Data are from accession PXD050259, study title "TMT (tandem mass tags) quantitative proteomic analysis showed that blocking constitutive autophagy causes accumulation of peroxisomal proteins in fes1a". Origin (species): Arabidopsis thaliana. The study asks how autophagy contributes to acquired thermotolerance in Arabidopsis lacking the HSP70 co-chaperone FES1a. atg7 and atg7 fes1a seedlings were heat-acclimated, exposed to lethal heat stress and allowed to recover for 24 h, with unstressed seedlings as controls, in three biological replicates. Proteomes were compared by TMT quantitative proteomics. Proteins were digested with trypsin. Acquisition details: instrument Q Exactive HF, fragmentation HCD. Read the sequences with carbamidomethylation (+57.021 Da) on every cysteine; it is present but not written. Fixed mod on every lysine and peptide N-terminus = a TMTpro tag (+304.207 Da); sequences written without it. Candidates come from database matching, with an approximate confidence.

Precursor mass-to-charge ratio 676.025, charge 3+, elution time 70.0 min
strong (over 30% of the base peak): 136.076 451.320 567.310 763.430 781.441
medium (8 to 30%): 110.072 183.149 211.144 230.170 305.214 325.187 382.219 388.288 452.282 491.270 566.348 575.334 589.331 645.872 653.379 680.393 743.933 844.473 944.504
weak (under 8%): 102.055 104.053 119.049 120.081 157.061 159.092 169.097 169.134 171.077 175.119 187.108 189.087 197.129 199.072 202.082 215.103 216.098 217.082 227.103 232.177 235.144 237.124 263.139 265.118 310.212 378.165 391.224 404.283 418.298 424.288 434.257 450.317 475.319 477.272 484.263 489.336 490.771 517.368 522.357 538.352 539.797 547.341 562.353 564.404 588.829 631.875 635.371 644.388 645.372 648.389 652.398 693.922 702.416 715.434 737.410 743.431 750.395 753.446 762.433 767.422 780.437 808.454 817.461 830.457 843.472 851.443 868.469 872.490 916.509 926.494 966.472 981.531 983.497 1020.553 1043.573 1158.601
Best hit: FDITYVDTNSDK
Confidence: very strong, 99%
Mods: only the fixed ones; Elemental formula: C78[13C]14H142N16[15N]4O30; Intensity explained: 58%; Cleavages seen: 11 of 11; Precursor neutral mass: 2025.053 Da; Order not shown by the fragments: none
Ions assigned: imm. F 120.081 | imm. Y 136.076 | internal VD-28 187.108 | internal DT-28 189.087 | internal DT-18 199.072 | internal NS 202.082 | internal VD 215.103 | internal TN 216.098 | internal DT 217.082 | internal YV-28 235.144 | internal TY-28 237.124 | internal YV 263.139 | internal TY 265.118 | intact tag 305.214 | internal YVD 378.165 | a1 424.288 | y1 451.320 | b1 452.282 | internal ITYV 477.272 | y2 566.348 | b2 567.310 | y3-18 635.371 | a3 652.398 | y3 653.379 | b3 680.393 | y4-17 750.395 | a4 753.446 | b4-18 763.430 | y4 767.422 | b4 781.441 | y5-17 851.443 | y5 868.469 | a5 916.509 | b5-18 926.494 | b5 944.504 | y6-17 966.472 | y6 983.497 | b6 1043.573 | b7 1158.601